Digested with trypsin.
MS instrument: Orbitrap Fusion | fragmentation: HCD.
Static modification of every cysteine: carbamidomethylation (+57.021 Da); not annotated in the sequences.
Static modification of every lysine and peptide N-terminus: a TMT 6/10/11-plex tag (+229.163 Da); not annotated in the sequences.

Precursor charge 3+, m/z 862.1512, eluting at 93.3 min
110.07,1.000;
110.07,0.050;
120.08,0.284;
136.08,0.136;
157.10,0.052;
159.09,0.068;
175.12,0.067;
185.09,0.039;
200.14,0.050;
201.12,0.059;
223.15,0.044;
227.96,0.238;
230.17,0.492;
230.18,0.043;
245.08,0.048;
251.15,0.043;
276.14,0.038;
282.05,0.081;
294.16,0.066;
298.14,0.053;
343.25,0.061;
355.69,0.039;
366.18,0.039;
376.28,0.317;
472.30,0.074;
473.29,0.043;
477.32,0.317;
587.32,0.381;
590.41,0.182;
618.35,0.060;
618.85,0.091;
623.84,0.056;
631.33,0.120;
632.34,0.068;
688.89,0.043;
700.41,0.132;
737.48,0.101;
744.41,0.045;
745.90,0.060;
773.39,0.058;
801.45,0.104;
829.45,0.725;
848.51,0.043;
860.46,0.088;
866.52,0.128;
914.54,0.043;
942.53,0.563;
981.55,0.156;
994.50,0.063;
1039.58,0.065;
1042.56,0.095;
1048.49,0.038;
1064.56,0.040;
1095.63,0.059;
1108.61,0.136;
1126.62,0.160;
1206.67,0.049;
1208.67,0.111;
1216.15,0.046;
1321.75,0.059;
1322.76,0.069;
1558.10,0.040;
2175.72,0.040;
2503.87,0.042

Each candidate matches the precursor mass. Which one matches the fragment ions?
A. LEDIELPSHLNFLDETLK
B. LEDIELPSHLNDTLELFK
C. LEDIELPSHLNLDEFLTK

(C)
Per candidate, the matched b and y ions number 15 for A, 14 for B and 19 for C.

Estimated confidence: 0.99
Peak annotations: H immonium = 110.07 | F immonium = 120.08 | internal PS-28 = 157.10 | internal PS = 185.09 | internal HL-28 = 223.15 | tag ion = 230.17 | internal ED = 245.08 | internal HL = 251.15 | b1 = 343.25 | y1 = 376.28 | b2 = 472.30 | y2 = 477.32 | b3 = 587.32 | y3 = 590.41 | b9^2+ = 632.34 | b10^2+ = 688.89 | b4 = 700.41 | y4 = 737.48 | b11^2+ = 745.90 | a5 = 801.45 | b5 = 829.45 | y5-18 = 848.51 | y5 = 866.52 | a6 = 914.54 | b6 = 942.53 | y6 = 981.55 | b7 = 1039.58 | b8-18 = 1108.61 | b8 = 1126.62 | y8 = 1208.67 | y9 = 1321.75 | y9 isotope = 1322.76